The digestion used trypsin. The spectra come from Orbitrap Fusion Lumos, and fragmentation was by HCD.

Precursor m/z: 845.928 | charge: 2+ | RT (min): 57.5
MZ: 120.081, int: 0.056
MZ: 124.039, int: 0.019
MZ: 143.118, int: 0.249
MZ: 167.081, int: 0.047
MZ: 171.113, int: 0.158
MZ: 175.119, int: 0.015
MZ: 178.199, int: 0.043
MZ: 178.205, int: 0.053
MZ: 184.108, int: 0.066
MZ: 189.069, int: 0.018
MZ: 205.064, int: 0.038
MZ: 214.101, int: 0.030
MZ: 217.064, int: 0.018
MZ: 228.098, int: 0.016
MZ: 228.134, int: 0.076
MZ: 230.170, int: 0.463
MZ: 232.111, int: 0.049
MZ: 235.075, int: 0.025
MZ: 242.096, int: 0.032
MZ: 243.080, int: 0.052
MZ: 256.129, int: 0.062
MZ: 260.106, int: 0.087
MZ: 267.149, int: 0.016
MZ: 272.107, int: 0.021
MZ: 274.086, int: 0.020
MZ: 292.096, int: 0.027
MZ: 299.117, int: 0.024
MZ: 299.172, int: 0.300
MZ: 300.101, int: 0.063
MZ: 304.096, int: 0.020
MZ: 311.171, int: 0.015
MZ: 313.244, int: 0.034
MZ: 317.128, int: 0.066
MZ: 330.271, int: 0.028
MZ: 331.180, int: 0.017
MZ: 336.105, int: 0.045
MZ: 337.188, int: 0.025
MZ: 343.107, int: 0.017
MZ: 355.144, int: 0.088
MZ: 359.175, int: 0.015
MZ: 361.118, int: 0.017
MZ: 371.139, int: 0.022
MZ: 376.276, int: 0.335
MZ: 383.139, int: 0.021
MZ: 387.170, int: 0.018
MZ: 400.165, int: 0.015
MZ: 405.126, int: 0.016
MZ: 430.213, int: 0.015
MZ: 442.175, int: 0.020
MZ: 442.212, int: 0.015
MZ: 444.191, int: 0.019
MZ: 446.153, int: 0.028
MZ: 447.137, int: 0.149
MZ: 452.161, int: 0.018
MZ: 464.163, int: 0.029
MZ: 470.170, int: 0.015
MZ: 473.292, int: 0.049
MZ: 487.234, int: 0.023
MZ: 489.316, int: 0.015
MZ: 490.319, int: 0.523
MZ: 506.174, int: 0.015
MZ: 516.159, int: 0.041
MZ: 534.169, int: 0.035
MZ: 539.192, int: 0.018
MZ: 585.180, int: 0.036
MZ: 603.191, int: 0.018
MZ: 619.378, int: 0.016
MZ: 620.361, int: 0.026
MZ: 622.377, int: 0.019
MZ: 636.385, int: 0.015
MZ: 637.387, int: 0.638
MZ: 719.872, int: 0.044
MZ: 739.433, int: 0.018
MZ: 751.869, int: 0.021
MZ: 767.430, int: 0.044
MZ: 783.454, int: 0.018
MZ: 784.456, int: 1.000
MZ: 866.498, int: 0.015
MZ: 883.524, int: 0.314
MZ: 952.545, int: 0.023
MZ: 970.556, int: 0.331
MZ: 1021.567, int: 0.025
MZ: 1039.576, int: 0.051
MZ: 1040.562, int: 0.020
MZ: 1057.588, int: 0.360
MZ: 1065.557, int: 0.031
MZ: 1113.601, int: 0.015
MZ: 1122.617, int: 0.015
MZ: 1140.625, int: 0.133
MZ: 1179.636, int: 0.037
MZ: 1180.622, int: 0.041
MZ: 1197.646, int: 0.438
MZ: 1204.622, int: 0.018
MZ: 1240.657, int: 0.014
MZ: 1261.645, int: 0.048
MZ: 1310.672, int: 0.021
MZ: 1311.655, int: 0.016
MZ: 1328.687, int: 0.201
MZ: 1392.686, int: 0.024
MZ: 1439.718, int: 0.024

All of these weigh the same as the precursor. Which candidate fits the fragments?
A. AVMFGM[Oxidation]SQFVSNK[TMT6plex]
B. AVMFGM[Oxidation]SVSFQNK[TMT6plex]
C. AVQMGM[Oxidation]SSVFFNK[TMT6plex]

C
Count of matched b and y ions: 3 for A, 3 for B and 14 for C.

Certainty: 0.99
Fragment annotation: 120.081 is Imm-F, 143.118 is a2, 171.113 is b2, 189.069 is internal-MG, 205.064 is internal-GM[Oxidation], 217.064 is internal-M[Oxidation]S-H2O, 228.134 is internal-VQ, 230.170 is intact tag, 232.111 is internal-QM-CO, 235.075 is internal-M[Oxidation]S, 260.106 is internal-QM, 274.086 is internal-GM[Oxidation]S-H2O, 292.096 is internal-GM[Oxidation]S, 299.172 is b3, 317.128 is internal-QMG, 336.105 is internal-MGM[Oxidation], 359.175 is internal-VQM, 376.276 is y1, 430.213 is b4, 464.163 is internal-QMGM[Oxidation], 473.292 is y2-NH3, 487.234 is b5, 490.319 is y2, 619.378 is y3-H2O, 620.361 is y3-NH3, 637.387 is y3, 751.869 is y11-H2O++, 767.430 is y4-NH3, 784.456 is y4, 866.498 is y5-NH3, 883.524 is y5, 952.545 is y6-H2O, 970.556 is y6, 1039.576 is y7-H2O, 1040.562 is y7-NH3, 1057.588 is y7, 1140.625 is y8-CH4SO, 1197.646 is y9-CH4SO, 1204.622 is y8, 1261.645 is y9, 1328.687 is y10-CH4SO, 1392.686 is y10